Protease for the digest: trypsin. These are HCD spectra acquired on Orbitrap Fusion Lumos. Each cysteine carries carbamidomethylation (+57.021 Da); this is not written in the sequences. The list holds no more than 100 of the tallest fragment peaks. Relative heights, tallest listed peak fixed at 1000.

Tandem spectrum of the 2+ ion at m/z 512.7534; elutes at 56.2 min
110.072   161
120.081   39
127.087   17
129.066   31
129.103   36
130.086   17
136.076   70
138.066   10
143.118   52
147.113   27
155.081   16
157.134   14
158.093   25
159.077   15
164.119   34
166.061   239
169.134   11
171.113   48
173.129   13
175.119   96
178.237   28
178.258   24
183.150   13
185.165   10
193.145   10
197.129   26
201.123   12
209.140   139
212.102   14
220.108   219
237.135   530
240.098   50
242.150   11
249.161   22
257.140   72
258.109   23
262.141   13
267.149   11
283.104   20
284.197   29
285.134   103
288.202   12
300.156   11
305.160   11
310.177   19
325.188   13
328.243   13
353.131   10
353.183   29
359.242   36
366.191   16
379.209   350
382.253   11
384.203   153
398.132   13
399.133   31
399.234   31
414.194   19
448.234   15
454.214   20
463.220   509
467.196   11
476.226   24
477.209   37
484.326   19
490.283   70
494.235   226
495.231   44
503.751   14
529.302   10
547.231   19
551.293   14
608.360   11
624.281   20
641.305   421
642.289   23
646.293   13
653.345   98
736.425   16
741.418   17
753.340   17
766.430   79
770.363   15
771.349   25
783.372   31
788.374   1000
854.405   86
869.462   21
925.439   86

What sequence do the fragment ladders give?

The precursor m/z of 512.7534 at charge 2+ translates to a neutral mass of 1023.492 Da.

y series, read from the C-terminus, beginning at water plus a proton (19.018):
y1 175.119: +156.101 = R
y3 379.209: +204.090 = maybe F + G; order not shown
y4 494.235: +115.026 = D
y5 641.305: +147.070 = F
y6 788.374: +147.069 = F
y7 925.439: +137.065 = H
Gap between the last y ion and the whole peptide (MH+): 99.06 = V

b series, N-terminal residue first, counted from a proton (1.007):
b2 237.135: +236.128 = maybe H + V; order not shown
b3 384.203: +147.068 = F
b5 646.293: +262.090 = maybe D + F, or M + M; order not shown
MH+ less water exceeds the last b ion by 360.20, corresponding to a gap of unknown composition

Putting the steps together: VHFFD[204.090]R. This is not a full sequence.

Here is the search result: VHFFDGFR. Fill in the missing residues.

Gap 204.090 -> GF (204.090)
The whole peptide comes to 1023.493 Da, against 1023.492 measured.

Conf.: 0.99
Assigned peaks: 788.374: y6 | 237.135: b2 | 463.220: y7(2+) | 641.305: y5 | 379.209: y3 | 494.235: y4 | 110.072: immonium H | 384.203: b3 | 209.140: a2 | 285.134: int HF | 175.119: y1 | 925.439: y7 | 257.140: int HF-CO | 120.081: immonium F | 477.209: y4-NH3 | 771.349: y6-NH3 | 158.093: y1-NH3 | 476.226: y4-H2O | 624.281: y5-NH3 | 454.214: y7-H2O(2+) | 547.231: int HFFD | 366.191: b3-H2O | 770.363: y6-H2O | 503.751: p-H2O(2+) | 646.293: b5 | 305.160: y2-NH3 | 467.196: int FFDG